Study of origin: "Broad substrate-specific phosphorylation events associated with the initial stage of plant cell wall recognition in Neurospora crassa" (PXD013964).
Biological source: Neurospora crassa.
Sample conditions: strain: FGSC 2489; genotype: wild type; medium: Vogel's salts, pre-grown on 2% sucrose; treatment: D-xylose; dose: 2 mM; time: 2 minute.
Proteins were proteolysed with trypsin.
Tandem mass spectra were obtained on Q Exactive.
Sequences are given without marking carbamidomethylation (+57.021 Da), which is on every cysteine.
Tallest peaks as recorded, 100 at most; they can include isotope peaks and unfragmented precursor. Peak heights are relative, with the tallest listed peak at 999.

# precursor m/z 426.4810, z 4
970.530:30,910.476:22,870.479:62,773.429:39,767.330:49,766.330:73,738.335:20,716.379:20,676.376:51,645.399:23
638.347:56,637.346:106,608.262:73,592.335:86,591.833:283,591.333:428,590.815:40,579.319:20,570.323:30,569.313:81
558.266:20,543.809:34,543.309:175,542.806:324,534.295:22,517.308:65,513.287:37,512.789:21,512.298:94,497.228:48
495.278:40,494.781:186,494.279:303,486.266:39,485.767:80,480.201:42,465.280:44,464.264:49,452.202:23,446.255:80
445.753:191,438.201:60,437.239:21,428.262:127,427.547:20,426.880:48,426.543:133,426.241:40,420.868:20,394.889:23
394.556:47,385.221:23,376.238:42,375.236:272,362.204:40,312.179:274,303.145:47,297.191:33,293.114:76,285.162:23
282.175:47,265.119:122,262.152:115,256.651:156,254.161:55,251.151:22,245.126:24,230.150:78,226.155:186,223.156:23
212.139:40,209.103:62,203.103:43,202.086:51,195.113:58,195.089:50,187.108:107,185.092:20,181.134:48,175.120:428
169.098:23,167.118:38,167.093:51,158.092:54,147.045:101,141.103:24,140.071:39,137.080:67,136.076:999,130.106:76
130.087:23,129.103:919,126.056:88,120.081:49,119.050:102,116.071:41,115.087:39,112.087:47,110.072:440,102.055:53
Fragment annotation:
175.120  y1
312.179  y2
637.346  y5
445.753  y7²⁺
494.279  y8²⁺
542.806  y9²⁺
362.204  y9³⁺
591.333  y10²⁺
394.556  y10³⁺
293.114  b2
910.476  b8
158.092  y1-NH3
437.239  y7-NH3²⁺
970.530  y8-NH3
485.767  y8-NH3²⁺
534.295  y9-NH3²⁺
265.119  a2
167.118  int. PP-CO
195.113  int. PP
212.139  int. TK-H2O
226.155  int. KP
230.150  int. TK
254.161  int. PR
676.376  int. PPRPVE
102.055  Imm-E
110.072  Imm-H
112.087  Imm-R-NH3
136.076  Imm-Y
137.080  Imm-Y 13C
394.889  y10³⁺ 13C
446.255  y7²⁺ 13C
486.266  y8-NH3²⁺ 13C
494.781  y8²⁺ 13C
495.278  y8²⁺ 13C2
543.309  y9²⁺ 13C
543.809  y9²⁺ 13C2
591.833  y10²⁺ 13C
592.335  y10²⁺ 13C2
638.347  y5 13C
Top hit: YETKPPPPRPVEHR
Certainty: confident, 99%
Formula: C77H119N23O21; Calculated monoisotopic mass: 1701.8951 Da; Precursor error: -0.1 ppm; Backbone bonds with an ion: 9 of 13; Taxon: Neurospora crassa; Stretches of unproven order: Y1-E2, T3-K4, P10-E12